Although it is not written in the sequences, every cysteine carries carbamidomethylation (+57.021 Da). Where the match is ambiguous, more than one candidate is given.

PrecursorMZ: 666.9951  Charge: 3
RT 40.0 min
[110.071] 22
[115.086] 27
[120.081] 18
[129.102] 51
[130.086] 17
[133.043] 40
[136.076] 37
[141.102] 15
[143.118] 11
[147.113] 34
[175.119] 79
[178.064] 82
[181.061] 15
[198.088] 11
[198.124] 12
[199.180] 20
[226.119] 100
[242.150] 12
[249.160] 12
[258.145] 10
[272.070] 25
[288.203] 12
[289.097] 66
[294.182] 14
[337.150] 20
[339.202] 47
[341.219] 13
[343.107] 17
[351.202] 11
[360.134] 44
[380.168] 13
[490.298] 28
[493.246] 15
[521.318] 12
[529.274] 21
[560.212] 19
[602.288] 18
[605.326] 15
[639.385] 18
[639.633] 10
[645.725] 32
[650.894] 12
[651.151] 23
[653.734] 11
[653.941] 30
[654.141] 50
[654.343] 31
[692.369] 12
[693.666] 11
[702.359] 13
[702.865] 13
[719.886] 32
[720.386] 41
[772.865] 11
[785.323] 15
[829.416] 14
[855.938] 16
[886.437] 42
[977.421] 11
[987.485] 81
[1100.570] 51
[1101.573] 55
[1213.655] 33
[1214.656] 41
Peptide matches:
1) CQAAEPQIITGSHDTTIR selected as M+1 - 0.90
Chemical formula: C82H136N26O30S; Calculated mass: 1996.9636 Da; Cleavages seen: 12 of 17; Source protein: Pleiotropic regulator 1 (PLRG1, O43660); Organism: Homo sapiens; Measured neutral mass: 1997.963 Da (M+1 peak)
Ion assignments: 175.119 (y1); 288.203 (y2); 490.298 (y4); 605.326 (y5); 829.416 (y7); 886.437 (y8); 987.485 (y9); 1100.570 (y10); 1213.655 (y11); 719.886 (y13++); 289.097 (b2); 360.134 (b3); 560.212 (b5); 785.323 (b7); 272.070 (b2-NH3); 343.107 (b3-NH3); 133.043 (a1); 339.202 (internal-PQI); 110.071 (Imm-H); 720.386 (y13++ isotope); 1101.573 (y10 isotope); 1214.656 (y11 isotope)

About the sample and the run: The analysed material came from Homo sapiens. For digestion, trypsin was used. The fragments were produced by HCD.